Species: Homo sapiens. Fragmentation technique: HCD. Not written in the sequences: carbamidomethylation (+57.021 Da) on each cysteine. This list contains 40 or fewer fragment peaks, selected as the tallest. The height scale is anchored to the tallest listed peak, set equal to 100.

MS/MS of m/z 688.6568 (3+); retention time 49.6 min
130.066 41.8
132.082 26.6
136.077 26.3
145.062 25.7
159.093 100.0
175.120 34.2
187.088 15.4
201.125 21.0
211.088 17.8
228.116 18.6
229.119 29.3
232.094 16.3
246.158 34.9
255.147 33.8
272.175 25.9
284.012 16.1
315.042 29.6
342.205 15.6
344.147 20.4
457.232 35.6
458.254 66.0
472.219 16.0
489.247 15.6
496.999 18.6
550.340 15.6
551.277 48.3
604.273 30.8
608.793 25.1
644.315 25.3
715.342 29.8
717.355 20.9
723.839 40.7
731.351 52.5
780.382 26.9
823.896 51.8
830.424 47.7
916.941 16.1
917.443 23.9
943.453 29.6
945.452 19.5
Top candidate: SGSWSLTEDRDVSGEWPR
Confidence: very high, 99%
PTMs: none
Molecular formula: C88H130N26O32
Calculated mass: 2062.9344 Da
Bond coverage: 14 of 17
Species: Homo sapiens
Neutral mass: 2062.949 Da
Fragment annotation: b2 145.062 | W immonium 159.093 | y1 175.120 | int. SL 201.125 | b3 232.094 | y2-NH3 255.147 | y2 272.175 | y3 458.254 | y9++ 551.277 | y10++ 608.793 | y5 644.315 | y12++ 723.839 | y6 731.351 | y13++ 780.382 | y14++ 823.896 | y7 830.424 | y15++ 916.941 | y15++ M+1 917.443 | y8 945.452